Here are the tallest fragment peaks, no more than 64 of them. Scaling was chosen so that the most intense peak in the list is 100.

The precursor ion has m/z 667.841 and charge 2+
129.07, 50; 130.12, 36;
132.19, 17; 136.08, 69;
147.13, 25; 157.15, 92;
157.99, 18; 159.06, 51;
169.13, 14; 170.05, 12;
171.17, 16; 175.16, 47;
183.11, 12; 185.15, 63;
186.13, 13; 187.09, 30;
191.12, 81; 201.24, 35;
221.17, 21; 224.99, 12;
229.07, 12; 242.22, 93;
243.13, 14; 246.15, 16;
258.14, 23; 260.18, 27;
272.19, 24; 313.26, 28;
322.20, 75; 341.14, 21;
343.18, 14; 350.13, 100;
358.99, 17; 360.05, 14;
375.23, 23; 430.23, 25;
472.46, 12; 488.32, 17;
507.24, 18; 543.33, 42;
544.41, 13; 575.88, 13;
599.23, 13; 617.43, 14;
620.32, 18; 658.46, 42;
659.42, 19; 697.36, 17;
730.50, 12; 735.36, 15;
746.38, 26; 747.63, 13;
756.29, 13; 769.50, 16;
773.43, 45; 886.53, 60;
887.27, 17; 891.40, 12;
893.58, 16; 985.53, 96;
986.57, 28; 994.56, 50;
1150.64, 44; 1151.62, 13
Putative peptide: YWVIDDISPAR, near certain
Mods: none; Formula: C62H91N15O18; Calculated monoisotopic mass: 1333.6667 Da; Matched intensity: 40%; Backbone bonds with an ion: 9 of 10; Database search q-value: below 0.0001; Stretches of unproven order: Y1-W2
Peak assignments:
175.16  y1
246.15  y2
343.18  y3
430.23  y4
543.33  y5
272.19  y5^2
658.46  y6
773.43  y7
886.53  y8
985.53  y9
350.13  b2
157.15  y1-H2O
322.20  a2
159.06  immonium W
659.42  y6+i
986.57  y9+i

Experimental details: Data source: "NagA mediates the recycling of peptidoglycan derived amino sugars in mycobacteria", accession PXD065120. Derived from Mycolicibacterium smegmatis. Sample details: material: whole cells; medium: Middlebrook 7H9; time: mid-exponential phase (OD600 0.8); genotype: wild type. The protease used was trypsin. MS/MS acquired on Orbitrap Fusion. Fragment m/z values are accurate only to about 0.5.